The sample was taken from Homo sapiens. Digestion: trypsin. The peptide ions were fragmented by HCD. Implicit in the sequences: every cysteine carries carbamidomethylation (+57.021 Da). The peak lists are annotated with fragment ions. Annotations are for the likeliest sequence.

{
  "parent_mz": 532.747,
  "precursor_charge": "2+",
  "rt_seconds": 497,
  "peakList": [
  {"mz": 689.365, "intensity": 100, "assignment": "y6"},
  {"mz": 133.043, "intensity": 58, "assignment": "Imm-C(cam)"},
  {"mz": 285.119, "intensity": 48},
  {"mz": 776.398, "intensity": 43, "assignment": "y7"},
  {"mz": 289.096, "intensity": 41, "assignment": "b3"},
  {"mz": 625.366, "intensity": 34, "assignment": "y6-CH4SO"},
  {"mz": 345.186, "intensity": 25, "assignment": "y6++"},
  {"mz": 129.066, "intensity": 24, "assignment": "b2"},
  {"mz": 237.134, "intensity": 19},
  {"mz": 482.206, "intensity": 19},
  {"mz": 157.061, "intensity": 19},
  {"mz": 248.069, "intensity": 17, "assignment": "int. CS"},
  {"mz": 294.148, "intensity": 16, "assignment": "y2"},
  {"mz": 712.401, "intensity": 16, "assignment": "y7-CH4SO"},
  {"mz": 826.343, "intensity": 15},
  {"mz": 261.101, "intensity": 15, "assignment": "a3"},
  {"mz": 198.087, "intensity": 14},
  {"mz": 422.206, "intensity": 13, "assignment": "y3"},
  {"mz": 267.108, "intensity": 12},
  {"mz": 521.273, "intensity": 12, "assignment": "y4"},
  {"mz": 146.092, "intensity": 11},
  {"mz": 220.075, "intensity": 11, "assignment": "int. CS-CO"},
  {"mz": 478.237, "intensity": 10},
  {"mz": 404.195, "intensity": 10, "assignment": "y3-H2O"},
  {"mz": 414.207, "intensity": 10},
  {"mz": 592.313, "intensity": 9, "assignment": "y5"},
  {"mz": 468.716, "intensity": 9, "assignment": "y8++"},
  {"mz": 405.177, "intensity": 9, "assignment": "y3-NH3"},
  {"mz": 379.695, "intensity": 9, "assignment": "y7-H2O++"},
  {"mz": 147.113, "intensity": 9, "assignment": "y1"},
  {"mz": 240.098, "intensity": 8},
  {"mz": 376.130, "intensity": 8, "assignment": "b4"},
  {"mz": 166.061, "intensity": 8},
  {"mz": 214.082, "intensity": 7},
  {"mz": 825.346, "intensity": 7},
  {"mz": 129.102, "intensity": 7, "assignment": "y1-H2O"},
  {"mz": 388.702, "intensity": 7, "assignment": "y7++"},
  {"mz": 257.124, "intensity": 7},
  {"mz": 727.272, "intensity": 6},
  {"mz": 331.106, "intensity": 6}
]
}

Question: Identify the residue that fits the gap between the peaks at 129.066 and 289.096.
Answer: Delta = 160.030; match: cysteine (C) with carbamidomethylation (residue mass 160.031).

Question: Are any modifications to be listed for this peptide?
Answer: Yes, the peptide carries oxidation on M9.

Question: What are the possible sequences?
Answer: AGCSPAVQM[Oxidation]K
Assignment confidence: 0.99

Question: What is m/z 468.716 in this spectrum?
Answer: m/z 468.716 corresponds to y8++, i.e. the last 8 residues (CSPAVQMK), charge 2+.